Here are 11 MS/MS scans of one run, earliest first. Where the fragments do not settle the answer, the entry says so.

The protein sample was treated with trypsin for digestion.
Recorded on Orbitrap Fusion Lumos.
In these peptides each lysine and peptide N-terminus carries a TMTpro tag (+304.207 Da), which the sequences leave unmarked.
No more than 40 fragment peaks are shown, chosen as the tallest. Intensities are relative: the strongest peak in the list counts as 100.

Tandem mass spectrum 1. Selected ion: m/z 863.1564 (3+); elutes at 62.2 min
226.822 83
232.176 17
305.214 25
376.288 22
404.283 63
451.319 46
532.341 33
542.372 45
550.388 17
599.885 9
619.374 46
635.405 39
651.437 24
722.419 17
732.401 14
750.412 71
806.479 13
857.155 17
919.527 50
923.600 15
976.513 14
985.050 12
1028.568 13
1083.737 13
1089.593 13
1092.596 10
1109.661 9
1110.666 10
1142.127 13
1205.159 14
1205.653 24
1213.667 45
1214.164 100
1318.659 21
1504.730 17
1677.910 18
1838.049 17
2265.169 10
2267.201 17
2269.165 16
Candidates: {"VQSMPEINDADKTVK": "99%"}
Mods: only the fixed ones
Molecular formula: C94[13C]21H194N22[15N]6O35S
Mass error: -1.4 ppm
Order not fixed by the main ion series: P5-E6, N8-D9
Explained peaks: y1 451.319, y2 550.388, y3 651.437, y4 1083.737, y4²⁺ 542.372, y5²⁺ 599.885, y6²⁺ 635.405, y9²⁺ 806.479, y11 1838.049, y11²⁺ 919.527, y12²⁺ 985.050, y13²⁺ 1028.568, y14²⁺ 1092.596, b1 404.283, b2 532.341, b3 619.374, b4 750.412, b6 976.513, b7 1089.593, b9 1318.659, b11 1504.730, b4-H2O 732.401, a1 376.288, a4 722.419, p-H2O³⁺ 857.155, cleaved tag 305.214

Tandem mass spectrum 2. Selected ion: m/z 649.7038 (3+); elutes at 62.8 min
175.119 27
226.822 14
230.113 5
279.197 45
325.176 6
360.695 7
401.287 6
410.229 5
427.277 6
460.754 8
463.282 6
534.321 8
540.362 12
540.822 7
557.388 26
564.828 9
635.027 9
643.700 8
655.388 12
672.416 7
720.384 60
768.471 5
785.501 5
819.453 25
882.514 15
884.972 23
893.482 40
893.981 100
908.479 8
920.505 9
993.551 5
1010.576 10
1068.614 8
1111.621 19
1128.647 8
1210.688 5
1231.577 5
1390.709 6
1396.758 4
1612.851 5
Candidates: {"GTADAVTQNLDIIRR": "99%"}
Mods: only the fixed ones
Molecular formula: C76[13C]7H144N24[15N]2O27
Mass error: +1.3 ppm
Order not fixed by the main ion series: G1-T2, D4-A5, Q8-N9, I12-R14
Explained peaks: y1 175.119, y4 557.388, y4²⁺ 279.197, y5 672.416, y6 785.501, y9 1128.647, y9²⁺ 564.828, b2 463.282, b3 534.321, b5 720.384, b6 819.453, b7 920.505, b11 1390.709, y3-NH3 427.277, y4-NH3 540.362, y5-NH3 655.388, y6-NH3 768.471, y7-NH3 882.514, y8-NH3 1010.576, y9-NH3 1111.621, y10-NH3 1210.688, y12-NH3 1396.758, p-H2O³⁺ 643.700, int. TQ 230.113

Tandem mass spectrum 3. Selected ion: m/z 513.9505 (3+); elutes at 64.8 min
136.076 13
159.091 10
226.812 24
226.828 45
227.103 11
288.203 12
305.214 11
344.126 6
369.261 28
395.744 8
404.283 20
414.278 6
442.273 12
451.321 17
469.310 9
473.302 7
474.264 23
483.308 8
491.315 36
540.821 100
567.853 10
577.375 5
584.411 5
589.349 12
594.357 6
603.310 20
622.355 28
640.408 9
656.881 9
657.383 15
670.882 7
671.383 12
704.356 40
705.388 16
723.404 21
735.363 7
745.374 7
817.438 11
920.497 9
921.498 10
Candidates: {"VSMTLTEGEIR": "99%"}
Mods: only the fixed ones
Molecular formula: C59[13C]7H115N15[15N]2O22S
Mass error: -0.1 ppm
Order not fixed by the main ion series: G8-E9, I10-R11
Explained peaks: y2 288.203, y4 474.264, y5 603.310, y6 704.356, y7 817.438, b1 404.283, b2 491.315, b3 622.355, b4 723.404, b2-H2O 473.302, b4-H2O 705.388, a3 594.357, cleaved tag 305.214

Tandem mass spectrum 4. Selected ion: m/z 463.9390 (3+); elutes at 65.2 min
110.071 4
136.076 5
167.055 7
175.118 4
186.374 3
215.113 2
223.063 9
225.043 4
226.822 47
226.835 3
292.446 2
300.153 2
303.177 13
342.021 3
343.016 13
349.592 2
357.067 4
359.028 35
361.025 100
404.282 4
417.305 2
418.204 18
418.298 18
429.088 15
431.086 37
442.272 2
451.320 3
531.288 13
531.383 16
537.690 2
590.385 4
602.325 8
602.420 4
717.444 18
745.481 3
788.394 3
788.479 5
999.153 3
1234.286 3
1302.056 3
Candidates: {"IIADAAIDAGR": "99%"}
Mods: only the fixed ones
Molecular formula: C54[13C]7H105N15[15N]2O19
Mass error: +0.3 ppm
Order not fixed by the main ion series: A9-G10
Explained peaks: y1 175.118, y3 303.177, y4 418.204, y5 531.288, y6 602.325, y8 788.394, b1 418.298, b2 531.383, b3 602.420, b4 717.444, b5 788.479, y2-NH3 215.113, int. IAD 300.153

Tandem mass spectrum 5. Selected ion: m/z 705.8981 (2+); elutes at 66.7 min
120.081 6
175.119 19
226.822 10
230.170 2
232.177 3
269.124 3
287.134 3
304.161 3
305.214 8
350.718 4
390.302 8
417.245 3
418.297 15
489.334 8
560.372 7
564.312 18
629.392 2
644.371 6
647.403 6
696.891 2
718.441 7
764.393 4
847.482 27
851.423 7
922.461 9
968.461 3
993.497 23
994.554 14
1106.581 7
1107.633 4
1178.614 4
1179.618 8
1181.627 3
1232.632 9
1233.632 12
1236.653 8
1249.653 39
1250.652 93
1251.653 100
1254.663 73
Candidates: {"LAASAEFIER": "99%"}
Mods: only the fixed ones
Molecular formula: C57[13C]7H104N14[15N]2O19
Mass error: -1.6 ppm
Order not fixed by the main ion series: none
Explained peaks: y1 175.119, y2 304.161, y3 417.245, y4 564.312, y6 764.393, y7 851.423, y8 922.461, y9 993.497, b1 418.297, b2 489.334, b3 560.372, b4 647.403, b5 718.441, b6 847.482, b7 994.554, b8 1107.633, y2-NH3 287.134, b4-H2O 629.392, a1 390.302, p-H2O²⁺ 696.891, F immonium 120.081, cleaved tag 305.214

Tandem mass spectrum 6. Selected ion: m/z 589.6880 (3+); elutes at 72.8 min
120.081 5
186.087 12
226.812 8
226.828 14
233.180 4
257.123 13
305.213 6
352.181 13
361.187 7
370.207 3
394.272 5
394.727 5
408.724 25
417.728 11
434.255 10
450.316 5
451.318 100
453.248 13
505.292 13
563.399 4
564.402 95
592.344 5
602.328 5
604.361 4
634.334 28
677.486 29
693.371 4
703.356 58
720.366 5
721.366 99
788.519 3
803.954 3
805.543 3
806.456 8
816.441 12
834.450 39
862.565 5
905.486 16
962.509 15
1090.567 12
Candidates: {"EAESIAGQLIK": "80%", "EAESIAGQLLK": "15%"}
The I/L forms fit the peaks equally well.
Explained peaks for the first candidate: y1 451.318, y2 564.402, y3 677.486, y4 805.543, y5 862.565, b1 434.255, b2 505.292, b3 634.334, b4 721.366, b5 834.450, b6 905.486, b7 962.509, b8 1090.567, y4-NH3 788.519, b4-H2O 703.356, b5-H2O 816.441, a4 693.371, a5 806.456, int. GQ 186.087, int. AGQ 257.123, int. IAGQ 370.207, cleaved tag 305.213

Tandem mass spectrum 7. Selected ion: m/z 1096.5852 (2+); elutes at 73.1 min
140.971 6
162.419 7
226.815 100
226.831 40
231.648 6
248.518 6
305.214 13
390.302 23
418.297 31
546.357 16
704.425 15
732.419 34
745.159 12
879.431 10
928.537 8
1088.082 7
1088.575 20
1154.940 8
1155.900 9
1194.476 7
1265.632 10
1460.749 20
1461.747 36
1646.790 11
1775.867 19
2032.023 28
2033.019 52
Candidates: {"IQGEPVSGQLNLAGSFDR": "90%"}
Mods: only the fixed ones
Molecular formula: C89[13C]7H155N25[15N]2O31
Mass error: +0.0 ppm
Order not fixed by the main ion series: G3-E4, P5-V6, S7-L10, N11-R18
Explained peaks: y8 879.431, y14 1460.749, y16 1646.790, b1 418.297, b2 546.357, b4 732.419, b6 928.537, a1 390.302, a4 704.425, p-NH3²⁺ 1088.082, cleaved tag 305.214

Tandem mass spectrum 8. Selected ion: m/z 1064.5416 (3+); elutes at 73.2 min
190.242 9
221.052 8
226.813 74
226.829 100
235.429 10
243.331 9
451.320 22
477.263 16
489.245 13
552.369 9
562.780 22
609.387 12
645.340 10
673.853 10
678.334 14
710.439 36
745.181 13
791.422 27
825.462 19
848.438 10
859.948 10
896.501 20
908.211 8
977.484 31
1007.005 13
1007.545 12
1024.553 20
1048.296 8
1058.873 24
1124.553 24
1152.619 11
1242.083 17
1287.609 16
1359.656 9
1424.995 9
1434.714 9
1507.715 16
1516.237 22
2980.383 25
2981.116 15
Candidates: {"GDNSIGEFYSVALTSGHQQADTGTK": "99%"}
Mods: only the fixed ones
Molecular formula: C125[13C]14H217N33[15N]4O48
Mass error: +0.1 ppm
Order not fixed by the main ion series: G1-D2, N3-S4, S10-V11, A12-S15
Explained peaks: y1 451.320, y2 552.369, y3 609.387, y4 710.439, y5 825.462, y6 896.501, y7 1024.553, y8 1152.619, y9²⁺ 645.340, y10²⁺ 673.853, y14²⁺ 859.948, b2 477.263, b4 678.334, b5 791.422, b6 848.438, b7 977.484, b8 1124.553, b9 1287.609, p-NH3³⁺ 1058.873

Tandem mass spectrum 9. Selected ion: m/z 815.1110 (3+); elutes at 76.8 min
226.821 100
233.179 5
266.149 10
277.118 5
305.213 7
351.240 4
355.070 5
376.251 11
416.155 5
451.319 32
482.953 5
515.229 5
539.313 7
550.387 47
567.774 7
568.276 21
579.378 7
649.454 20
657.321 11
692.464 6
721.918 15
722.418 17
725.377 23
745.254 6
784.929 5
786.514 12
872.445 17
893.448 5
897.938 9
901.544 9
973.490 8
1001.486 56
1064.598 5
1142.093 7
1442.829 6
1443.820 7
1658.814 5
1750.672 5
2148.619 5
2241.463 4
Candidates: {"AYGEFEPPALYDHVVK": "99%"}
Mods: only the fixed ones
Molecular formula: C103[13C]14H173N21[15N]4O31
Mass error: +1.3 ppm
Order not fixed by the main ion series: G3-E4, P7-L10
Explained peaks: y1 451.319, y2 550.387, y3 649.454, y4 786.514, y5 901.544, y6 1064.598, y10 1442.829, y10²⁺ 721.918, b1 376.251, b2 539.313, b4 725.377, b5 872.445, b6 1001.486, b13²⁺ 897.938, a6 973.490, int. PPA 266.149, int. EF 277.118, int. YDH 416.155, int. PPALYD 657.321, cleaved tag 305.213, y10²⁺ 13C 722.418, y10 13C 1443.820

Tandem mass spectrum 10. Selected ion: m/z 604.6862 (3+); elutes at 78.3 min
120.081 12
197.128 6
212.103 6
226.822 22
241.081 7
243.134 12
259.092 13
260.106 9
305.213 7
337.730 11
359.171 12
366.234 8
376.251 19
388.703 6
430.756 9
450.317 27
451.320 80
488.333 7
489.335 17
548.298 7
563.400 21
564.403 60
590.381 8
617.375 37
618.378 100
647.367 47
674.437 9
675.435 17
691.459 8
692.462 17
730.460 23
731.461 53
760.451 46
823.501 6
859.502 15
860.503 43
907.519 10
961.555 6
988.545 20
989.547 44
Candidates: {"ALEIEEMQLK": "99%"}
Mods: only the fixed ones
Molecular formula: C68[13C]14H140N14[15N]4O24S
Mass error: +0.4 ppm
Order not fixed by the main ion series: none
Explained peaks: y1 451.320, y2 564.403, y3 692.462, y4 823.501, b1 376.251, b2 489.335, b3 618.378, b4 731.461, b5 860.503, b6 989.547, y3-NH3 675.435, a3 590.381, a6 961.555, int. EE-H2O 241.081, int. LE 243.134, int. EE 259.092, int. MQ 260.106, cleaved tag 305.213

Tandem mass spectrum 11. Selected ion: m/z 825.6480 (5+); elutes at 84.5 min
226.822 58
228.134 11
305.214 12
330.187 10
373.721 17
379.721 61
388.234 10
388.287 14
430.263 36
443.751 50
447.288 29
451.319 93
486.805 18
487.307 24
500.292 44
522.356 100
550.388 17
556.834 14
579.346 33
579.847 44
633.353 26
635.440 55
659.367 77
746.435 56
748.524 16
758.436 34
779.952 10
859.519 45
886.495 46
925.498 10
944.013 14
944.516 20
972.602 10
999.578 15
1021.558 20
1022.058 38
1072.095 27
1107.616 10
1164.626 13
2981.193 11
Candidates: {"AAPDVQLLMNDSQNDQSKQNDQIDVLLAK": "90%"}
Mods: only the fixed ones
Molecular formula: C158[13C]21H298N42[15N]6O59S
Mass error: -0.1 ppm
Order not fixed by the main ion series: A1-A2, P3-D4, L8-V25
Explained peaks: y1 451.319, y2 522.356, y3 635.440, y4 748.524, b2 447.288, b4 659.367, b5 758.436, b6 886.495, b7 999.578, cleaved tag 305.214